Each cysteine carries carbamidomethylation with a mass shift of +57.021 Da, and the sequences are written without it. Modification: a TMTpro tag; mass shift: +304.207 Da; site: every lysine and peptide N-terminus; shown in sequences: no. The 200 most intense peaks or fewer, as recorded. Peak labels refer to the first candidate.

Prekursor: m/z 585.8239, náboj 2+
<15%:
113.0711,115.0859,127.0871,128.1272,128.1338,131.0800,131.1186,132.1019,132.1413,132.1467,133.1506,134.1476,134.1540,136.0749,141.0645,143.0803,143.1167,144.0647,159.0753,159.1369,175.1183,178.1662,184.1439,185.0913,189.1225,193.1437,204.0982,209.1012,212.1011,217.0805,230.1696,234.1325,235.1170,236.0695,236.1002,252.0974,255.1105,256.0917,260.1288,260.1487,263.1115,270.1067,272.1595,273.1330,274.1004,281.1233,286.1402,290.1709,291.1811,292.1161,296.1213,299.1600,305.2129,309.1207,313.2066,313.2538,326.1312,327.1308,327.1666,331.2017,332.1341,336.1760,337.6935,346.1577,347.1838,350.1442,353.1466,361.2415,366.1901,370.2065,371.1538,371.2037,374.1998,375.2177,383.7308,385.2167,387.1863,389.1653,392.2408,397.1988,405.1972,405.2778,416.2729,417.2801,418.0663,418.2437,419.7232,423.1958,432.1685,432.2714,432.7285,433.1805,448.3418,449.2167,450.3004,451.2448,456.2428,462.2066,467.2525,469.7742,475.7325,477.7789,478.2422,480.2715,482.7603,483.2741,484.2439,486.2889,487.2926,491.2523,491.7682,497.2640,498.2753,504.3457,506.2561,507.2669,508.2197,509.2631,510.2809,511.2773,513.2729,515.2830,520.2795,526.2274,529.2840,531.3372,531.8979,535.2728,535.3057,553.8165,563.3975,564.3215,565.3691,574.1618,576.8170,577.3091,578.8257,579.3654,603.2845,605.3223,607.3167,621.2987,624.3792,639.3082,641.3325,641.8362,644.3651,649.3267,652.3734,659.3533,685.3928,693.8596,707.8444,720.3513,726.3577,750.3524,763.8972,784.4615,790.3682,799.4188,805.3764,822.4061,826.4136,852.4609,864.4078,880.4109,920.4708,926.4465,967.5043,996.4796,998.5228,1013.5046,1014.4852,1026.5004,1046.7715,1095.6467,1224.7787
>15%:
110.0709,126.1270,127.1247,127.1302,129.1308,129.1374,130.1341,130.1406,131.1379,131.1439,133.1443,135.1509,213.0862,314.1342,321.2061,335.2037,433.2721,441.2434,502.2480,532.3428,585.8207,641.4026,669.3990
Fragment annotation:
189.1225	y2
290.1709	y3
405.1972	y4
502.2480	y5
639.3082	y6
433.2721	b1
532.3428	b2
669.3990	b3
383.7308	b4²⁺
441.2434	b5²⁺
491.7682	b6²⁺
520.2795	b7²⁺
272.1595	y3-H2O
387.1863	y4-H2O
484.2439	y5-H2O
621.2987	y6-H2O
652.3734	b3-NH3
375.2177	b4-NH3²⁺
432.7285	b5-NH3²⁺
482.7603	b6-H2O²⁺
511.2773	b7-H2O²⁺
405.2778	a1
504.3457	a2
641.4026	a3
576.8170	parent-H2O²⁺
577.3091	parent-NH3²⁺
585.8207	parent²⁺
131.0800	int TG-CO
141.0645	int TG-H2O
159.0753	int TG
185.0913	int PD-CO
213.0862	int PD
217.0805	int DT
235.1170	int HP
256.0917	int DTG-H2O
274.1004	int DTG
296.1213	int PDT-H2O
314.1342	int PDT
350.1442	int HPD
371.1538	int PDTG
449.2167	int VHPD
110.0709	H immonium
305.2129	tag ion
126.1270	tag reporter
127.1247	tag reporter
127.1302	tag reporter
128.1272	tag reporter
128.1338	tag reporter
129.1308	tag reporter
129.1374	tag reporter
130.1341	tag reporter
130.1406	tag reporter
131.1379	tag reporter
131.1439	tag reporter
132.1413	tag reporter
132.1467	tag reporter
133.1443	tag reporter
133.1506	tag reporter
134.1476	tag reporter
134.1540	tag reporter
135.1509	tag reporter
Potential peptides:
* QVHPDTGI | firm
Modifications: only the fixed ones
Elemental formula: C45[13C]7H84N12[15N]2O16
Monoisotopic mass: 1169.6365 Da
Share of listed intensity explained: 74%
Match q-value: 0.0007
Cleavage: one end was not made by the enzyme
Order not fixed by the main ion series: none

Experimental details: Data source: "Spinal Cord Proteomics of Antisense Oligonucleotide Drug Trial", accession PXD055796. The sample was taken from Homo sapiens. Sample conditions: run type: fraction series; material: spinal cord tissue; extract: high-pH reversed-phase peptide fraction; fraction: 49. Protein cleavage by trypsin. Mass spectrometer: Orbitrap Astral. Fragmentation method: HCD.